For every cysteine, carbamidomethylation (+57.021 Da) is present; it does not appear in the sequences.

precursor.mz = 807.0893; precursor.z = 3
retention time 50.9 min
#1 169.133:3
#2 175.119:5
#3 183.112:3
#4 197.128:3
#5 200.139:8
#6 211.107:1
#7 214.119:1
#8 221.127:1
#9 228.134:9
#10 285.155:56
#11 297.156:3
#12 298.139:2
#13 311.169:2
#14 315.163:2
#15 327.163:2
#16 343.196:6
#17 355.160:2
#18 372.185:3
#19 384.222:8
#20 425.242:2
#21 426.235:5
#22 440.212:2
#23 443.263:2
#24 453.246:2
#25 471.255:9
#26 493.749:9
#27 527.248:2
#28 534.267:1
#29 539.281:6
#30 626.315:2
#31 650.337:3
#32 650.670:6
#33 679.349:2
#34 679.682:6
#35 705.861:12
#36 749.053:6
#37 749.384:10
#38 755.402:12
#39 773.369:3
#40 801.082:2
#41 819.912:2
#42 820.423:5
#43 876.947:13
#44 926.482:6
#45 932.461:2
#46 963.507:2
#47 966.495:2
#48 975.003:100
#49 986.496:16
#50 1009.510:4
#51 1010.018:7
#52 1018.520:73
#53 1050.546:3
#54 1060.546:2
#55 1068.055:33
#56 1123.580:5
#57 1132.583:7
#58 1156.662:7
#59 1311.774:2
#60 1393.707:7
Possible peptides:
1) GVQVSPVNEVPVLN[Deamidated]GRPWWER	almost certain, 98%
Monoisotopic mass: 2418.2444 Da | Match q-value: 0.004 | Taxon: Nezara viridula | Neutral mass: 2418.246 Da | Residues whose order the peaks leave open: G1-Q3, P11-N14, G15-R16, P17-E20
Assigned peaks: {"internal PV-CO": 169.133, "y1": 175.119, "internal PV": 197.128, "internal VQ-CO": 200.139, "internal VN": 214.119, "internal VQ": 228.134, "b3": 285.155, "internal QVS-H2O": 297.156, "internal PVN": 311.169, "internal QVS": 315.163, "b4": 384.222, "internal EVPV": 425.242, "internal PVNE": 440.212, "a5": 443.263, "b5-H2O": 453.246, "b5": 471.255, "y7^2": 493.749, "internal PVNEV": 539.281, "internal RPWW": 626.315, "y11^2": 705.861, "y12^2": 755.402, "y5": 773.369, "p-H2O^3": 801.082, "y13^2": 819.912, "y14^2": 876.947, "y15^2": 926.482, "y16-NH3^2": 966.495, "y16^2": 975.003, "y7": 986.496, "y17-H2O^2": 1009.510, "y17-NH3^2": 1010.018, "y17^2": 1018.520, "y18^2": 1068.055, "y19-NH3^2": 1123.580, "y11-NH3": 1393.707}

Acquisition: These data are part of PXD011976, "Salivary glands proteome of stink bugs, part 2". This one is from Nezara viridula. Conditions of this sample: material: salivary glands; sex and stage: mature female; extract: soluble protein extract, trypsin digest. Peptides were generated by digestion with trypsin. The mass spectrometer used for acquisition was Q Exactive Plus.